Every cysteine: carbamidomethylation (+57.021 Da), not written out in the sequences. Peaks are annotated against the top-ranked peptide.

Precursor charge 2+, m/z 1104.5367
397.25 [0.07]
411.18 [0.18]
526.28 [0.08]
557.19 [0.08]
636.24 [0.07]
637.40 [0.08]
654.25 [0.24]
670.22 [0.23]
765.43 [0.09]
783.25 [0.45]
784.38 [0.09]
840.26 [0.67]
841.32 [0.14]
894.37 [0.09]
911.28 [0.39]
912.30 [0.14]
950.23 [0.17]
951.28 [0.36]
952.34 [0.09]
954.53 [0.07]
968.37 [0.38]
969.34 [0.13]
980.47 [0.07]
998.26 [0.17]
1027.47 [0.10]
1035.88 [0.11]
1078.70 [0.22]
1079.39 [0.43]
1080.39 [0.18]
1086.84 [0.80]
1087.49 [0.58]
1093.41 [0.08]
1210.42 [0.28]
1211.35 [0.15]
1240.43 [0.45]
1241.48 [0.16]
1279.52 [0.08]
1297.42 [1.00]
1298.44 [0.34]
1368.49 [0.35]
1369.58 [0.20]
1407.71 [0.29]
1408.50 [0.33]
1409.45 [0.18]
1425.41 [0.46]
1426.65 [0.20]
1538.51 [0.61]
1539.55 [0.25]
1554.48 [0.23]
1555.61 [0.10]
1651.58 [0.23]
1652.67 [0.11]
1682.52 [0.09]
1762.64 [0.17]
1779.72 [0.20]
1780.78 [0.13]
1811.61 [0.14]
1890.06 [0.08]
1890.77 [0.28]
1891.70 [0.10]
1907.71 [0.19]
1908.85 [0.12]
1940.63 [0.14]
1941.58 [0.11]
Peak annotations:
- y3+, 397.25
- y4+, 526.28
- y5+, 654.25
- y7+, 840.26
- y8+, 968.37
- y10+, 1210.42
- y11+, 1297.42
- y12+, 1425.41
- y13+, 1538.51
- y14+, 1651.58
- y15+, 1779.72
- y16+, 1907.71
- y16++, 954.53
- y17++, 1035.88
- b4+, 557.19
- b5+, 670.22
- b7+, 911.28
- b8+, 998.26
- b10+, 1240.43
- b11+, 1368.49
- b13+, 1554.48
- b14+, 1682.52
- b15+, 1811.61
- b16+, 1940.63
- y5-H2O+, 636.24
- y8-H2O+, 950.23
- y8-NH3+, 951.28
- y11-H2O+, 1279.52
- y15-NH3+, 1762.64
- y16-NH3+, 1890.77
- b3-H2O+, 411.18
- b7-NH3+, 894.37
- b8-H2O+, 980.47
- b9-H2O+, 1093.41
- y6+ or b6+, 783.25
- b12-NH3+ or y12-NH3+, 1408.50
- y7+ 13C, 841.32
- b7+ 13C, 912.30
- y8-NH3+ 13C, 952.34
- y8+ 13C, 969.34
- y10+ 13C, 1211.35
- b10+ 13C, 1241.48
- y11+ 13C, 1298.44
- b11+ 13C, 1369.58
- y13+ 13C, 1539.55
- b13+ 13C, 1555.61
- y14+ 13C, 1652.67
- y15+ 13C, 1780.78
- y16-NH3+ 13C, 1891.70
- y16+ 13C, 1908.85
- b16+ 13C, 1941.58
Best candidate: HYQQLLQSLEQGEQEESR[Label:13C(6)] (confidence 99%)
Modifications: a heavy SILAC label on R18
Precursor error: +1.7 ppm
Intensity explained: 78%
Bonds covered: 14 of 17
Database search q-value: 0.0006
Protein's organism: Mus musculus
Precursor neutral mass: 2207.059 Da
Order taken from the database: L9-E10, G12-E13, S17-R18

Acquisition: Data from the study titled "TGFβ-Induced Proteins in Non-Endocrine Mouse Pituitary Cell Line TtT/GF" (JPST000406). The material is from Mus musculus. Recorded for this sample: strain: TtT/GF; material: cultured cells; silac mix: vehicle (light) and TGFβ (heavy); fraction: fraction 4. The protein sample was treated with trypsin for digestion. Tandem mass spectra were obtained on LTQ Orbitrap. Low-resolution MS/MS; allow 0.5 m/z on fragment masses.